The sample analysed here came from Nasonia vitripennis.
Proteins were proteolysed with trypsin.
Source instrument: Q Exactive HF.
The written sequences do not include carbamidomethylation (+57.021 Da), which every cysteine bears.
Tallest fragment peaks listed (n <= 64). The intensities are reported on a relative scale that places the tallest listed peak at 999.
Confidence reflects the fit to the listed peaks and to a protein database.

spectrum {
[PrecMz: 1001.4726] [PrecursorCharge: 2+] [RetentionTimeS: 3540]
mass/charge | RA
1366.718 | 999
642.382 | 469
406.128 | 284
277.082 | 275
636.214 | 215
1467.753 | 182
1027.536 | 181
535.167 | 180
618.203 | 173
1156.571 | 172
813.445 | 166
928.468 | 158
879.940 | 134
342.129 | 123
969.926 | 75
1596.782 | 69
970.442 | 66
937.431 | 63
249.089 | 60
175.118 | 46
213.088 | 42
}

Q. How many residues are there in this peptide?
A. A total of 18 residues.

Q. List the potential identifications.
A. M[Oxidation]EEETPIEVDGNPGIEVK - almost certain

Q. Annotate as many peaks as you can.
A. 642.382 y6+; 813.445 y8+; 928.468 y9+; 1027.536 y10+; 1156.571 y11+; 1366.718 y13+; 1467.753 y14+; 1596.782 y15+; 277.082 b2+; 406.128 b3+; 535.167 b4+; 636.214 b5+; 342.129 b3-CH4SO+; 618.203 b5-H2O+; 249.089 a2+

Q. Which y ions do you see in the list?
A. y6, y8, y9, y10, y11, y13, y14 and y15.

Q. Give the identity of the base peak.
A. m/z 1366.718 is labelled y13+, which refers to the last 13 residues (PIEVDGNPGIEVK), charge 1+.